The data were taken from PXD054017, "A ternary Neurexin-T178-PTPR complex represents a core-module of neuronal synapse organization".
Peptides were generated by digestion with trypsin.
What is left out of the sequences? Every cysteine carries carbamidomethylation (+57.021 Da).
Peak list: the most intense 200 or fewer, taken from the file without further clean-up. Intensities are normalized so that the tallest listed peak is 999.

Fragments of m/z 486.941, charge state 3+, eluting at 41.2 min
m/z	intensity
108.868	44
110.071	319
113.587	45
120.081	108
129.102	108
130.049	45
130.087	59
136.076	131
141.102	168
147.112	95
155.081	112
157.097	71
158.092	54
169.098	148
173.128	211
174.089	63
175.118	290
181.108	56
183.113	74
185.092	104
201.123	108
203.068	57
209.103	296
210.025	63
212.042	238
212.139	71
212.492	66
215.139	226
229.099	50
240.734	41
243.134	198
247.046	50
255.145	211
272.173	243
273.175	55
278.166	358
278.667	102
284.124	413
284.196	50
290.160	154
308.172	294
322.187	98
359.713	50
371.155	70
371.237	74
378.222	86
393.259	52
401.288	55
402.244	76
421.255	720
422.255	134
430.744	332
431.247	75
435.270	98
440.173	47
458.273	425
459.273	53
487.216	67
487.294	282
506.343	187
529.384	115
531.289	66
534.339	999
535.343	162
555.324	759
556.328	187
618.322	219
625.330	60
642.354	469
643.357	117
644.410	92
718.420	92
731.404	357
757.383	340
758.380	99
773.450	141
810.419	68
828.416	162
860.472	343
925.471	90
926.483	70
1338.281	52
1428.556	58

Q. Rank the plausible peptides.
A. HAVLLPADSPSVPR
P(correct): 99%

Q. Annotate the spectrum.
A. 175.118 y1 +R | 272.173 y2 +P | 371.237 y3 +V | 458.273 y4 +S | 555.324 y5 +P | 278.166 y5++ | 642.354 y6 +S | 757.383 y7 +D | 828.416 y8 +A | 925.471 y9 +P | 209.103 b2 +HA | 308.172 b3 +V | 421.255 b4 +L | 534.339 b5 +L | 158.092 y1-NH3 | 255.145 y2-NH3 | 625.330 y6-NH3 | 290.160 b3-H2O | 181.108 a2 | 393.259 a4 | 506.343 a5 | 141.102 internal-PA-CO | 157.097 internal-SP-CO | 169.098 internal-PA | 185.092 internal-SP | 203.068 internal-DS | 284.124 internal-PAD | 284.196 internal-AVL | 371.155 internal-PADS | 110.071 immonium H | 273.175 y2 13C | 278.667 y5++ 13C | 422.255 b4 13C | 459.273 y4 13C | 535.343 b5 13C | 556.328 y5 13C | 643.357 y6 13C | 758.380 y7 13C

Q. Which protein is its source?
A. Semaphorin-4A (Sema4a, A6J676, Rattus norvegicus), residues 308 to 321.

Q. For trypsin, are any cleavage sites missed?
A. No missed sites.